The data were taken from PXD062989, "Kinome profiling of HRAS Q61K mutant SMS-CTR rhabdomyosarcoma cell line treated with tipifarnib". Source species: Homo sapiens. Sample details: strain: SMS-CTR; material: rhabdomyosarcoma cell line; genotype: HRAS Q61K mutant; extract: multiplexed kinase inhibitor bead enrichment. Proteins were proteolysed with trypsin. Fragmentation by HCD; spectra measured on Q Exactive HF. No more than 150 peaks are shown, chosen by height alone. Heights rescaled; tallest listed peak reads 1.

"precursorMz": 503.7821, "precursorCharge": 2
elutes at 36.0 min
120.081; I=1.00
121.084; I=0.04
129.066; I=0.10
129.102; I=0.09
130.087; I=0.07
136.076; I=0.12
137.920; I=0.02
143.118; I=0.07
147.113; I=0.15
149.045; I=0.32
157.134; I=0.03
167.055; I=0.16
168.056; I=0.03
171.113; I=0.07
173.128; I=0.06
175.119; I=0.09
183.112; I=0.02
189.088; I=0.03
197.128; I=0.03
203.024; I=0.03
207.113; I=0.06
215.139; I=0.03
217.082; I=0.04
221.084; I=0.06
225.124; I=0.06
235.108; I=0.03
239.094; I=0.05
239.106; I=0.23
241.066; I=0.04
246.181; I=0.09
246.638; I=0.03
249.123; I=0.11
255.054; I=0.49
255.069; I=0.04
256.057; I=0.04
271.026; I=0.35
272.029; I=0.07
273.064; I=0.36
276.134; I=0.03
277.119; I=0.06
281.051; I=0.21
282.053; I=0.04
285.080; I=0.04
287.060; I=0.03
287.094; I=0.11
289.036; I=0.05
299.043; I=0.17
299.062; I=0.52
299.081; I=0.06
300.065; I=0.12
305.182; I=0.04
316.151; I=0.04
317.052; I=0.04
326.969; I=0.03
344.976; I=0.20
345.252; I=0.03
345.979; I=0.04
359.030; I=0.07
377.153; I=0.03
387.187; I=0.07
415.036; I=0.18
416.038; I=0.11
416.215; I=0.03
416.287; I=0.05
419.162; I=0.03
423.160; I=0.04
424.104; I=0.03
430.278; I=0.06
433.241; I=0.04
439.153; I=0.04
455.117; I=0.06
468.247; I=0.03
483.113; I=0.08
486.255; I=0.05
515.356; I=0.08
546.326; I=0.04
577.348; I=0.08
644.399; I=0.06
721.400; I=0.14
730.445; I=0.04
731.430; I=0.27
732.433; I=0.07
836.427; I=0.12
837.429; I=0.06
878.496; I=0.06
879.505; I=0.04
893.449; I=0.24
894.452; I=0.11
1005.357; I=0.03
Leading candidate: GAFSEVAVVK - very high
Modifications: none
Chemical formula: C46H75N11O14
Cleavages seen: 8 of 9
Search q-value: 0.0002
Organism: Homo sapiens
Measured neutral mass: 1005.550 Da
Peak labels: 120.081 (imm. F); 121.084 (imm. F 13C); 129.066 (b2); 129.102 (y1-H2O); 130.087 (y1-NH3); 147.113 (y1); 246.181 (y2); 276.134 (b3); 316.151 (internal-SEV); 345.252 (y3); 387.187 (internal-SEVA); 416.287 (y4); 515.356 (y5); 644.399 (y6); 731.430 (y7); 732.433 (y7 13C); 878.496 (y8); 879.505 (y8 13C)
Further peaks fit a co-eluting peptide: LGDGSFGVVR (2+, m/z 503.77): 171.113 (b2); 175.119 (y1); 430.278 (y4); 577.348 (y5); 721.400 (y7); 836.427 (y8); 893.449 (y9)